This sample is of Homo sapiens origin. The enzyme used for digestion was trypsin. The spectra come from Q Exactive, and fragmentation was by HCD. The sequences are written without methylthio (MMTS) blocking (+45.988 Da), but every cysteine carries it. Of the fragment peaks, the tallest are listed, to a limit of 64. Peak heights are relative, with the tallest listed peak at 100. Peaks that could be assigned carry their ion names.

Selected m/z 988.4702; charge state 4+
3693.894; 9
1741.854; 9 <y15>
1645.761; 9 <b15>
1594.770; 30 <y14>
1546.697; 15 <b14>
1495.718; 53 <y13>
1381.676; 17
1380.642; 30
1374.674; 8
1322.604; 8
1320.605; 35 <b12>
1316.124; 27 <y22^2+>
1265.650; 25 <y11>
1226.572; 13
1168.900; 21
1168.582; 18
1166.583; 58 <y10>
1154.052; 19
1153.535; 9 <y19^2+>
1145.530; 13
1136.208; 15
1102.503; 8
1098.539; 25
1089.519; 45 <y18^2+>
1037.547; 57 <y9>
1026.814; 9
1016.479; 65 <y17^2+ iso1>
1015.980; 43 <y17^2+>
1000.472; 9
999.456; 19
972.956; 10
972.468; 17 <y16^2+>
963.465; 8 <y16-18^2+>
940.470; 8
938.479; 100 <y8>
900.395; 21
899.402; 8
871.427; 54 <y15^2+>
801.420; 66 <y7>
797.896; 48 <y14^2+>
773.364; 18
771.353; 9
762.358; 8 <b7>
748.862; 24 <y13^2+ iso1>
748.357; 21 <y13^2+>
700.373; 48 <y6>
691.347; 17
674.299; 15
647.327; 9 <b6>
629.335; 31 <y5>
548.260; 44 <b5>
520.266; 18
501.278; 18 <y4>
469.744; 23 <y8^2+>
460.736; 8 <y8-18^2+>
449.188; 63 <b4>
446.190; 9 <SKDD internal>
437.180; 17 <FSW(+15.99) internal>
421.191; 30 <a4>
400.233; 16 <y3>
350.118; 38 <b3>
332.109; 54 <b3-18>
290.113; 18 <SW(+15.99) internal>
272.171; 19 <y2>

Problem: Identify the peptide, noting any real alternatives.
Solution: VTCVVVDISKDDPEVQFSW(+15.99)FVDDVEVHTAQTQPR
Match confidence: 0.90

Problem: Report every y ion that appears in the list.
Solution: y2, y3, y4, y5, y6, y7, y8, y9, y10, y11, y13, y14, y15, y16, y17, y18, y19 and y22.

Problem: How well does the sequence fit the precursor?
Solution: Using the theoretical m/z of 988.4698, one obtains an error of +0.4 ppm.

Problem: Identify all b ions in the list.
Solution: b3, b4, b5, b6, b7, b12, b14 and b15.

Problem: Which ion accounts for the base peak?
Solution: Ion: y8. m/z: 938.479. Corresponds to the last 8 residues (HTAQTQPR), charge 1+.